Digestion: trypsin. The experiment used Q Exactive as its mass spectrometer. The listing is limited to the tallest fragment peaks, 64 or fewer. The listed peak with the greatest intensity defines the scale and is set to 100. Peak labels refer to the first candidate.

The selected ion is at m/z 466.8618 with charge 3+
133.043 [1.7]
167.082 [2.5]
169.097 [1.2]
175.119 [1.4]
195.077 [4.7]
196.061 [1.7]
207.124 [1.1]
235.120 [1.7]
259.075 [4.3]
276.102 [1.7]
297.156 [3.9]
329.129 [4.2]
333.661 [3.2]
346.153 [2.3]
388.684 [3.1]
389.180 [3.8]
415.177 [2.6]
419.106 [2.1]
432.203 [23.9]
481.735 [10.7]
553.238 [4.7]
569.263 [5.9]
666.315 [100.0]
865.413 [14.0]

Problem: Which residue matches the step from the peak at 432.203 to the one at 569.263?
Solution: A gap of 137.060 fits histidine (H), residue mass 137.059.

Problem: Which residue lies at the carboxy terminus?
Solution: Arginine, R.

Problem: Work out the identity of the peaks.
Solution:
mz,ion
133.04,imm(C(cam))
169.10,int. PA
175.12,y1
207.12,int. PH-CO
235.12,int. PH
259.08,b2-H2O
297.16,int. PAQ
329.13,int. C[Carbamidomethyl]PA
333.66,y5(2+)
389.18,y6-NH3(2+)
415.18,y3-NH3
419.11,b3-H2O
432.20,y3
481.74,y8(2+)
553.24,y9-NH3(2+)
569.26,y4
666.32,y5
865.41,y7

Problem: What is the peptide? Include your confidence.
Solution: EM[Oxidation]C[Carbamidomethyl]PAQPHPC[Carbamidomethyl]R (99%)

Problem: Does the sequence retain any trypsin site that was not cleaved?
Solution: No missed cleavages.